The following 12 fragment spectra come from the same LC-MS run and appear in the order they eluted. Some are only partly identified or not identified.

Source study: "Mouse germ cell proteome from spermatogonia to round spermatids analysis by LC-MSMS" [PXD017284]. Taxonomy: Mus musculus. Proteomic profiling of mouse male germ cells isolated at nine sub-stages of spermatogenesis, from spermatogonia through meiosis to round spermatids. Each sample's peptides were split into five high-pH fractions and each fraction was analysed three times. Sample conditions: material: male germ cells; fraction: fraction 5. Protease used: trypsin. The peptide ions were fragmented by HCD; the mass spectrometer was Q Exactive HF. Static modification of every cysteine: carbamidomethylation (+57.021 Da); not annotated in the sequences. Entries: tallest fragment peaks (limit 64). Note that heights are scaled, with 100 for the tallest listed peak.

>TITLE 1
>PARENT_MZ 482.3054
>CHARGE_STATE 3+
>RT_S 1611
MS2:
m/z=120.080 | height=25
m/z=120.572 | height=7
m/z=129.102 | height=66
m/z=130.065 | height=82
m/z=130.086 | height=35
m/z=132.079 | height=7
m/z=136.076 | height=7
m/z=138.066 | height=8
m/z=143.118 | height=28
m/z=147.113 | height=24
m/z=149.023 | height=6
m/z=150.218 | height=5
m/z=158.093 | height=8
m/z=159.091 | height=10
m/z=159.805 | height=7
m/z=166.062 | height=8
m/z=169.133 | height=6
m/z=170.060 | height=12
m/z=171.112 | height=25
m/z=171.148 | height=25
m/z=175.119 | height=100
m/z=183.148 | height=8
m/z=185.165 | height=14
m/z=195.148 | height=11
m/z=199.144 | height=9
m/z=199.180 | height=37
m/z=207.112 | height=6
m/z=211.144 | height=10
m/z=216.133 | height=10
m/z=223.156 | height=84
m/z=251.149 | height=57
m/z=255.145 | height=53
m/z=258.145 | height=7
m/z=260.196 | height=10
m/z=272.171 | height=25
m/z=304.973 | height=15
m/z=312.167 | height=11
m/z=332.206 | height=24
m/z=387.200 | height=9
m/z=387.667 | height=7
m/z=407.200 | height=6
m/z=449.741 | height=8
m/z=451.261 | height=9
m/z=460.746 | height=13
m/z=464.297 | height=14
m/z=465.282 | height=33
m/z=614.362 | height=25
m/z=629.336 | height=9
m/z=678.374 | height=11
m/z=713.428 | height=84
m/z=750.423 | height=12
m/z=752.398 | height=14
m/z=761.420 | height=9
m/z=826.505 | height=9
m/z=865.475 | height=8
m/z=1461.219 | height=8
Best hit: no confident match

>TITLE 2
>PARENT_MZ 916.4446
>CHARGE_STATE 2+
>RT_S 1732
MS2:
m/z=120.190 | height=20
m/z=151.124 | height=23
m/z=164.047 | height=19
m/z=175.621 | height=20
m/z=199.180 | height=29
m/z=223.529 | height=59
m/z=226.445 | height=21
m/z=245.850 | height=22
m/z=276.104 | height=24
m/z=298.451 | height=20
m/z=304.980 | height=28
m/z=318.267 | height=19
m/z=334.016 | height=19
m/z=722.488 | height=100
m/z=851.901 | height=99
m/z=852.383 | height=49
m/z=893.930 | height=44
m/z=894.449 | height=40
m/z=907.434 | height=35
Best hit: not identified

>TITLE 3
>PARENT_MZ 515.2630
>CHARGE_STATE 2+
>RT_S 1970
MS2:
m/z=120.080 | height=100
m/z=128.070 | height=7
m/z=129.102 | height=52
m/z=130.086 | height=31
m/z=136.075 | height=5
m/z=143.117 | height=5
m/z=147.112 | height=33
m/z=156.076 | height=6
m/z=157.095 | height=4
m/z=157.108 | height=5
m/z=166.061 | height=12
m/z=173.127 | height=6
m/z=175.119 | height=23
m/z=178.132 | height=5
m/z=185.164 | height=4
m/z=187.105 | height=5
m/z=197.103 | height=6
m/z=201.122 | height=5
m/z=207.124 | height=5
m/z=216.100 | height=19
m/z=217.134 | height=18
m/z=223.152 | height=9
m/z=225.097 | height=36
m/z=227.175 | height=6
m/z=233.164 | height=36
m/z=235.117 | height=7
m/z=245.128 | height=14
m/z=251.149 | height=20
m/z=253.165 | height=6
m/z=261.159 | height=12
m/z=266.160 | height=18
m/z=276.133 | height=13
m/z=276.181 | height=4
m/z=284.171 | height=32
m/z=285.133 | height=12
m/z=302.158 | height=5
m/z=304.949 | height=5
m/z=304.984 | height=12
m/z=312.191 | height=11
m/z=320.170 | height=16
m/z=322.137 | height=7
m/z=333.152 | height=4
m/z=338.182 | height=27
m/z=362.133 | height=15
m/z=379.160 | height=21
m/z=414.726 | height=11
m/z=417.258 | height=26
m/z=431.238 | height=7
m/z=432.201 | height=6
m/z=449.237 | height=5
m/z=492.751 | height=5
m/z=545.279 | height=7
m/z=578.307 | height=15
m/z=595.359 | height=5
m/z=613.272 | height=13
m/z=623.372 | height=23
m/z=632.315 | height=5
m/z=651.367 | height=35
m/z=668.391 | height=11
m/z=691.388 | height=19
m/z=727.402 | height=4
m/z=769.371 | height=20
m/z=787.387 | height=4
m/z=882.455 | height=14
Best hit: none found

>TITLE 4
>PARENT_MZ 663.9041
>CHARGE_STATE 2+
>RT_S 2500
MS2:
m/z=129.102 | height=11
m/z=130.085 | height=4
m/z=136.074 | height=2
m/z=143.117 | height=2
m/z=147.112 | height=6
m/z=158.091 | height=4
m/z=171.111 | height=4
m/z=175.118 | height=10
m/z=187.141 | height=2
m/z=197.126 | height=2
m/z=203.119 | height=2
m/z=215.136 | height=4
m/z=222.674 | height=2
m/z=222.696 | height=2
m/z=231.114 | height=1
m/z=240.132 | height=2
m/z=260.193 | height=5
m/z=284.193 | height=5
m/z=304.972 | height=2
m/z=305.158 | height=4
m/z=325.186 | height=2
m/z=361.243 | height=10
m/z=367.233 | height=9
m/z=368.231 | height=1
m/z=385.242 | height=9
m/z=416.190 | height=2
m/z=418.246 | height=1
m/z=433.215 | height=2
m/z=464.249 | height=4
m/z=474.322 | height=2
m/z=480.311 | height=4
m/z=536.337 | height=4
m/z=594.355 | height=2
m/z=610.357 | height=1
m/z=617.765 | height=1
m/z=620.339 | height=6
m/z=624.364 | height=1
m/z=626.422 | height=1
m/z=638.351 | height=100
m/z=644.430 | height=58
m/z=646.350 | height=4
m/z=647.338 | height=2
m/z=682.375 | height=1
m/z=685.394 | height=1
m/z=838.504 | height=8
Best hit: no peptide assigned

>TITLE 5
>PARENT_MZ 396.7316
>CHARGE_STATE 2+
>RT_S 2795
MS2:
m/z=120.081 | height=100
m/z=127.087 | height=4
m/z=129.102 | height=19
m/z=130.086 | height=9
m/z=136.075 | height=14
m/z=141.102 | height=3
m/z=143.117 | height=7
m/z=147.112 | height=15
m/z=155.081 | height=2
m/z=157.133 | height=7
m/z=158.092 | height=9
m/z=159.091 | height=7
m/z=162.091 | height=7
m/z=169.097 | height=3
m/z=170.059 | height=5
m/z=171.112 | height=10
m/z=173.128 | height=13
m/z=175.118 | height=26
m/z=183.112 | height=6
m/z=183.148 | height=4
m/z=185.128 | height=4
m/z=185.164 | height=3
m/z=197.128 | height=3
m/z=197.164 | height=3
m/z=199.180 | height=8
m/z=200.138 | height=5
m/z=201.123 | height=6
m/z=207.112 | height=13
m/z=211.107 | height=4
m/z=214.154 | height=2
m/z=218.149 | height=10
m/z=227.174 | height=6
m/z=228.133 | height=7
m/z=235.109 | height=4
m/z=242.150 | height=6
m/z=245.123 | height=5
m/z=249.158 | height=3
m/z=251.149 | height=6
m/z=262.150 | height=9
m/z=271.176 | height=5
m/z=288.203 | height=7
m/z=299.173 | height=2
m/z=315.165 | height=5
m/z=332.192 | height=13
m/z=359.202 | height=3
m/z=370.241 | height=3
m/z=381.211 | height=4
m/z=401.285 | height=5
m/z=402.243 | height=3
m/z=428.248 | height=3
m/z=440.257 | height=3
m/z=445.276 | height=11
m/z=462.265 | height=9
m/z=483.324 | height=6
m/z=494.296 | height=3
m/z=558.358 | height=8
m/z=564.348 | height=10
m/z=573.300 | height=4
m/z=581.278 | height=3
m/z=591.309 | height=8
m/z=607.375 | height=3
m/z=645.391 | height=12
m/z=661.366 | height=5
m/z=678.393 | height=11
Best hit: FSILNAK
Posterior probability: 95%
Also possible: n/a
Precursor mass error: -6.9 ppm | Intensity explained: 49% | Order taken from the database: none
Peak assignments: 120.08 immonium F, 129.10 y1-H2O, 147.11 y1, 332.19 y3, 207.11 a2, 645.39 y6, 445.28 y4, 218.15 y2, 130.09 y1-NH3, 558.36 y5, 199.18 int IL-CO, 228.13 int LN, 227.17 int IL, 201.12 y2-NH3, 315.17 y3-NH3, 200.14 y2-H2O, 235.11 b2, 428.25 y4-NH3, 299.17 int LNA

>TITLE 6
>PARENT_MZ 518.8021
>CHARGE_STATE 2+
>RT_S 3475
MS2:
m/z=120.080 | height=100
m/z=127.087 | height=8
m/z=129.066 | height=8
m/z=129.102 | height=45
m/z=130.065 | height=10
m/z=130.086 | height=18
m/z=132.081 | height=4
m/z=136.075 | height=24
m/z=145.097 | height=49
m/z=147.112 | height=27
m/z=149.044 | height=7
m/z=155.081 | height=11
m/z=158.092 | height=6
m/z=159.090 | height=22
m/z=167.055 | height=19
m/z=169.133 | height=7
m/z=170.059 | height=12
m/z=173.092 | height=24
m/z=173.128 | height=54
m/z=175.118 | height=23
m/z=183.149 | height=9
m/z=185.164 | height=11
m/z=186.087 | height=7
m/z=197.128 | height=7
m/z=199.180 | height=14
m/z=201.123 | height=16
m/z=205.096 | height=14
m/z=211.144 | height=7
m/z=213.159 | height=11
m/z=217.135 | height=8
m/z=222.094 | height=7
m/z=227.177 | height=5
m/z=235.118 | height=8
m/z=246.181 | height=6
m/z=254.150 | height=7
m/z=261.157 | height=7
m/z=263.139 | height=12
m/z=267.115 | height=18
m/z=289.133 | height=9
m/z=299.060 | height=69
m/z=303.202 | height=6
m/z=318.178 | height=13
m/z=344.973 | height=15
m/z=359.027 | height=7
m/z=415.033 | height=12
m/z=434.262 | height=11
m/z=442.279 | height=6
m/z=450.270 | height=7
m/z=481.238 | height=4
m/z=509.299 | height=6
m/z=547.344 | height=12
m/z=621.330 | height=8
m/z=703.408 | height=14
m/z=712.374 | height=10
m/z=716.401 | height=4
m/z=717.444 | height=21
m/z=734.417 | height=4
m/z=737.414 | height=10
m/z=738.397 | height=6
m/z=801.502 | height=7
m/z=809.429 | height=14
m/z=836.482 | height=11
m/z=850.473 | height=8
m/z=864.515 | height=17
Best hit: TAFGIISTVK
Posterior probability: 90%
Also possible: n/a
Precursor mass error: -6.6 ppm | Intensity explained: 37% | Species: Mus musculus | Order taken from the database: T1-A2, G4-I5, S7-T8
Peak assignments: 120.08 immonium F, 145.10 a2, 129.10 y1-H2O, 147.11 y1, 173.09 b2, 717.44 y7, 130.09 y1-NH3, 864.52 y8, 318.18 int FGI, 547.34 y5, 155.08 b2-H2O, 434.26 y4, 246.18 y2

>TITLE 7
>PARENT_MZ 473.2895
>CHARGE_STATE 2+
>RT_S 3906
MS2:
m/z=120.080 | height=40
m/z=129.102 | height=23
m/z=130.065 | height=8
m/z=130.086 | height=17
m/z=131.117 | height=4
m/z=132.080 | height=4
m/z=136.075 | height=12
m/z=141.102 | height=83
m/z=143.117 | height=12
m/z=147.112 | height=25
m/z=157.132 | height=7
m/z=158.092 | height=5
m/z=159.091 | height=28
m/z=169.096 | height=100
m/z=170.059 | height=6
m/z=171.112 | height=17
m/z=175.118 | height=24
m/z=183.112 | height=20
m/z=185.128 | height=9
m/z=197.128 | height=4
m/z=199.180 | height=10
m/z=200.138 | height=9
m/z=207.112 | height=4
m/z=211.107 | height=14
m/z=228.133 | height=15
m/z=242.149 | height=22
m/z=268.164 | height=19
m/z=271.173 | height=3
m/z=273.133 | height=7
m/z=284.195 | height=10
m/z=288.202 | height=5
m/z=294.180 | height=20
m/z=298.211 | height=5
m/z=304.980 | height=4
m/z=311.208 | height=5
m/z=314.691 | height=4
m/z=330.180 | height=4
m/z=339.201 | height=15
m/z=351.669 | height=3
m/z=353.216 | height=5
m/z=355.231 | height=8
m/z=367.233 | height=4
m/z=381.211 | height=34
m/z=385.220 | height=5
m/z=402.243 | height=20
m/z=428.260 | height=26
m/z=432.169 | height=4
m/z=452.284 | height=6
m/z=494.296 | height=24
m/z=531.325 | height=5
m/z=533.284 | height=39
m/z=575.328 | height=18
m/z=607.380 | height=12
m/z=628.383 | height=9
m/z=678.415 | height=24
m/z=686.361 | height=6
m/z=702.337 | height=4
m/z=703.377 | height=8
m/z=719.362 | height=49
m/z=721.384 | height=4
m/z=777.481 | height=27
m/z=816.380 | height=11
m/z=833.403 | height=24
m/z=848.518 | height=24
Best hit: not identified

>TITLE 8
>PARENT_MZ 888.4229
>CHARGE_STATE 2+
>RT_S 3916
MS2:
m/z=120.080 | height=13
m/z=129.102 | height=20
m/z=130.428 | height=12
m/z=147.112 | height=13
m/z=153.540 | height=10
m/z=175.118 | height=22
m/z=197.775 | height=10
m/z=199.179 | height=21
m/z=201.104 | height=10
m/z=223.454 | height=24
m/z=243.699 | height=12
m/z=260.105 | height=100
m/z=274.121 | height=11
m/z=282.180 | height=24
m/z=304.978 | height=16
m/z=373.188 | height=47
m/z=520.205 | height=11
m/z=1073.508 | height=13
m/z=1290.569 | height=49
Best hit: VCLIGCGFSTGYGSAVK
Posterior probability: 90%
Also possible: n/a
Precursor mass error: -3.9 ppm | Intensity explained: 58% | Species: Mus musculus | Order taken from the database: V1-C2, G5-V16
Peak assignments: 260.11 b2, 1290.57 y13, 373.19 b3, 129.10 y1-H2O, 147.11 y1, 120.08 immonium F, 274.12 int CL

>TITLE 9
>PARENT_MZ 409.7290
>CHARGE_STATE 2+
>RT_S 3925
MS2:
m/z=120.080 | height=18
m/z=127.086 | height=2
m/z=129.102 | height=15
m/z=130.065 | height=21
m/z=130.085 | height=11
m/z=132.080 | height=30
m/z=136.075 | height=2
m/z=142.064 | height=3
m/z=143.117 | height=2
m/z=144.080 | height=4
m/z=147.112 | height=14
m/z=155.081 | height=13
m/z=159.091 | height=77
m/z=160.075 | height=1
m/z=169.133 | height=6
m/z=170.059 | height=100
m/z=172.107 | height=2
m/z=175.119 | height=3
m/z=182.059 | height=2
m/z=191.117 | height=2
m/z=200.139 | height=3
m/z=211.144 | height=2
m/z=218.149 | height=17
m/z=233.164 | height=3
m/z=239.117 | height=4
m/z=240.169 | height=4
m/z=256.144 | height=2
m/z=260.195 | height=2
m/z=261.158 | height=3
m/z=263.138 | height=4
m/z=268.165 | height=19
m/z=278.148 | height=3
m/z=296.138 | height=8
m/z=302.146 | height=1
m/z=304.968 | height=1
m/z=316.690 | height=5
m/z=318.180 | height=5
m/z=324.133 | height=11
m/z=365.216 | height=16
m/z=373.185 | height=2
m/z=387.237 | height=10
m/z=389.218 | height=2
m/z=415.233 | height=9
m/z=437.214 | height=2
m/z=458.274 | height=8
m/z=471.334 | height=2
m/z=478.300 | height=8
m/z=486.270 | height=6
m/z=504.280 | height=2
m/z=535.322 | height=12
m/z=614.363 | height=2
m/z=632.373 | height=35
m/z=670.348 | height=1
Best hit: WPLFGAK
Posterior probability: 45%
Also possible: n/a
Peak assignments: 159.09 immonium W, 632.37 y6, 268.17 y5++, 120.08 immonium F, 218.15 y2, 129.10 y1-H2O, 147.11 y1, 535.32 y5, 130.09 y1-NH3, 415.23 int PLFG, 486.27 int PLFGA, 318.18 int LFG, 316.69 y6++, 200.14 y2-H2O, 256.14 a2, 389.22 int LFGA

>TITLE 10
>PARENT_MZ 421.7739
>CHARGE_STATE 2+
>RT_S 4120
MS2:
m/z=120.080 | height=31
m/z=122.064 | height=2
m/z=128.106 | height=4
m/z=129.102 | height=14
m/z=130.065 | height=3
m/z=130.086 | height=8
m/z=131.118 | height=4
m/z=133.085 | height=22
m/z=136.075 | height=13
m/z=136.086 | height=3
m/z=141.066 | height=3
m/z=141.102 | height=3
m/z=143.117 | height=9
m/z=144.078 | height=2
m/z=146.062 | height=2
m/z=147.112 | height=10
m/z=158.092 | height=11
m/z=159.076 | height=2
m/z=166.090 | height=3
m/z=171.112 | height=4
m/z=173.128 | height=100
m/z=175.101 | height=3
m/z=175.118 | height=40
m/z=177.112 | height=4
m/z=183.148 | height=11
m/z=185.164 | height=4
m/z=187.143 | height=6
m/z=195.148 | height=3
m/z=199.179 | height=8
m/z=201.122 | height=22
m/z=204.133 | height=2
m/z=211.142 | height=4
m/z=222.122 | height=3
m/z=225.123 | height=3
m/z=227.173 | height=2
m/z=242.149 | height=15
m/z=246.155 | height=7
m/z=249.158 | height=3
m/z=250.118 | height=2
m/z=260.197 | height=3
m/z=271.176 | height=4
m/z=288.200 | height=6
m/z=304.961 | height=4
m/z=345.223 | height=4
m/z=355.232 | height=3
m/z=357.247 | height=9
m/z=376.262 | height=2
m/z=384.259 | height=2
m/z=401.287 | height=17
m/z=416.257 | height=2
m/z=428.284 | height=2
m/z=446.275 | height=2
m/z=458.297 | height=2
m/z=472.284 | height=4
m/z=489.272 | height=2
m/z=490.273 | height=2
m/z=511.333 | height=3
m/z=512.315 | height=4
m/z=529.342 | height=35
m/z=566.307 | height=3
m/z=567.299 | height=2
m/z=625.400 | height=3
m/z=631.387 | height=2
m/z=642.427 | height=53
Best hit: no peptide assigned

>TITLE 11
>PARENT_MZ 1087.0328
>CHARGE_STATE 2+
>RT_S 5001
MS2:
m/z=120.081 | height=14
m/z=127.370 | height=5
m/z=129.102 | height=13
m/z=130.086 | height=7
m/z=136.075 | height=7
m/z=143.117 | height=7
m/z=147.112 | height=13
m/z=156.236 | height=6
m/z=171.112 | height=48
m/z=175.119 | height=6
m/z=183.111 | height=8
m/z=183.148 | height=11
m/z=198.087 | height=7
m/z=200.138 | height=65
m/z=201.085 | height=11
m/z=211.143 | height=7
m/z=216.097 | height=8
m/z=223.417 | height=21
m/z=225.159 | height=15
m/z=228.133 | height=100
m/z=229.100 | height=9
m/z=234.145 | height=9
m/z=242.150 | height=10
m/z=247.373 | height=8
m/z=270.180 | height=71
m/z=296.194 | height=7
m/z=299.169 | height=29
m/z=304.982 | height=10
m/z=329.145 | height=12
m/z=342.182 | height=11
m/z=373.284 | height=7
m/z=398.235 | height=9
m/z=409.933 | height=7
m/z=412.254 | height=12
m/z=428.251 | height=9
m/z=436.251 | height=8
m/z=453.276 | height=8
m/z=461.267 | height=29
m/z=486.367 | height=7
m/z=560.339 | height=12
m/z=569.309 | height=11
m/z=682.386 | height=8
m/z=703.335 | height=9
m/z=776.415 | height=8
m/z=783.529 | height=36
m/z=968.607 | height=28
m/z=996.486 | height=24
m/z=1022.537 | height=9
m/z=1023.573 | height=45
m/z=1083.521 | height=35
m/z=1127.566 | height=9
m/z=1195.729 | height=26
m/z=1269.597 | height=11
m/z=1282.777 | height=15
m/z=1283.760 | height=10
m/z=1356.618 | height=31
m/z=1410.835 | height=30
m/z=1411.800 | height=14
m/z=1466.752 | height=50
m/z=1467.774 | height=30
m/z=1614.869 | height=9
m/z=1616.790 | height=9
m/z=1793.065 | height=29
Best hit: unknown

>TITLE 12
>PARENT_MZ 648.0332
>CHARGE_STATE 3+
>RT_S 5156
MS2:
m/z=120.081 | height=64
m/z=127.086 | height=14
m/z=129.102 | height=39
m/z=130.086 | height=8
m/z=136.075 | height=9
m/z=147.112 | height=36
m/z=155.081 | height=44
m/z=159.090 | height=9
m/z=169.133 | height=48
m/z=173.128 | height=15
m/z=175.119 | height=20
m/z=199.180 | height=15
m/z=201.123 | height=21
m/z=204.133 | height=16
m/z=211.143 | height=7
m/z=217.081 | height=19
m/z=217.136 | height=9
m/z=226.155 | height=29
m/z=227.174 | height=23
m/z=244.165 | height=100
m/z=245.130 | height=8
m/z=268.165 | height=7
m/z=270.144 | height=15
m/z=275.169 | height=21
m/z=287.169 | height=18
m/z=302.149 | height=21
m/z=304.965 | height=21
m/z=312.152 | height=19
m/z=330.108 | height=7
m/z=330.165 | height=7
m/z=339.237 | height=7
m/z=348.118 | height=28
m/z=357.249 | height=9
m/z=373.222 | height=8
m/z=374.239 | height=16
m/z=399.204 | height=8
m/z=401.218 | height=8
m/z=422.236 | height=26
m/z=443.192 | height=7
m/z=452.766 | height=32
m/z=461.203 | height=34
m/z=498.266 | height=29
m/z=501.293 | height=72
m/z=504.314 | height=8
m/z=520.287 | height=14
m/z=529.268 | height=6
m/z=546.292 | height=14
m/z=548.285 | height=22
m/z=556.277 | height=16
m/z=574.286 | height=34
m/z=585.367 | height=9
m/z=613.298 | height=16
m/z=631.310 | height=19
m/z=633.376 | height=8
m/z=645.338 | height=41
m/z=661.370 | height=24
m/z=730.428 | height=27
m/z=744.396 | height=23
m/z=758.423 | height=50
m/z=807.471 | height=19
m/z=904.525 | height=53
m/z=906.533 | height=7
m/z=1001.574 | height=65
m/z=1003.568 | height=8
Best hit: unidentified